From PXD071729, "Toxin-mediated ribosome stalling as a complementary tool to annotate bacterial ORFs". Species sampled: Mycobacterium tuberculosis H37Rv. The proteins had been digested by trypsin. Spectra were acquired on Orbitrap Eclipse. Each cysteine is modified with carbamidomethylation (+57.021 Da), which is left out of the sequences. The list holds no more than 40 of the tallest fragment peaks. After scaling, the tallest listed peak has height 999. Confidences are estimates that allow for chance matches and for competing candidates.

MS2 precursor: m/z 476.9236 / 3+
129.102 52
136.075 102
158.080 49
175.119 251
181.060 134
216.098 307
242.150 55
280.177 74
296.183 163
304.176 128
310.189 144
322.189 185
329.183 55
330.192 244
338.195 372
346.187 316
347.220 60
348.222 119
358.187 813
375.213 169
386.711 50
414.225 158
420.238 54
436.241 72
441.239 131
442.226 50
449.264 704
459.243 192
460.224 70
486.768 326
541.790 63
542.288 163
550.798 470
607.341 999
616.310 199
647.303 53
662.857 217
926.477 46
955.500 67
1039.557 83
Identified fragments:
y11++	607.341
y10++	550.798
y9++	486.768
b2+	216.098
y1+	175.119
y12-NH3++	662.857
y6+	616.310
y10-NH3++	542.288
y8++	436.241
y9-NH3+	955.500
y10-H2O++	541.790
b3+	329.183
QL internal	242.150
y7++	386.711
Likeliest peptide: SQLQTVRPSAADR
Probability: 99%
Modifications: none; Theoretical neutral mass: 1427.7481 Da; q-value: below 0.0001; From protein: ECF RNA polymerase sigma factor SigG (sigG, P9WGG5); Position in protein: 230-242; Order not shown by the fragments: S1-Q2, P8-D12